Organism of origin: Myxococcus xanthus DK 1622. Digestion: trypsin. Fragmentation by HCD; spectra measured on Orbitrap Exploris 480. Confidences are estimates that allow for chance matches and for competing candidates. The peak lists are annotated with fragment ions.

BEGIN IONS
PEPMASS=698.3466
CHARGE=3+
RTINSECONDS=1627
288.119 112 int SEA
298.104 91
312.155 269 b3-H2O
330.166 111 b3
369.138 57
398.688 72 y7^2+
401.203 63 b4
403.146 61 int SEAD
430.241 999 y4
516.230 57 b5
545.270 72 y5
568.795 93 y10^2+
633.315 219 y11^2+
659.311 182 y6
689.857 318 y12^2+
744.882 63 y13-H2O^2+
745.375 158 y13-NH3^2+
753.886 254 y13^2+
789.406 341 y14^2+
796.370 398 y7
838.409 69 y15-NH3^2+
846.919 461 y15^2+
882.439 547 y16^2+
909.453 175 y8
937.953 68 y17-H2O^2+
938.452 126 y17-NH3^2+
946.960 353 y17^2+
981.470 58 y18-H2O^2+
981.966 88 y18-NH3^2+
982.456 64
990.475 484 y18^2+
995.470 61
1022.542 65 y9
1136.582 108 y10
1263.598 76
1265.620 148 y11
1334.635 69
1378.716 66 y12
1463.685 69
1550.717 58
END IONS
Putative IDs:
1. LSEADAQIENLLHNDPASR [almost certain]
Modified residues: none; Calculated mass: 2092.0185 Da; Error: -0.3 ppm; Share of listed intensity explained: 92%; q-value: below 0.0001; Neutral mass: 2092.018 Da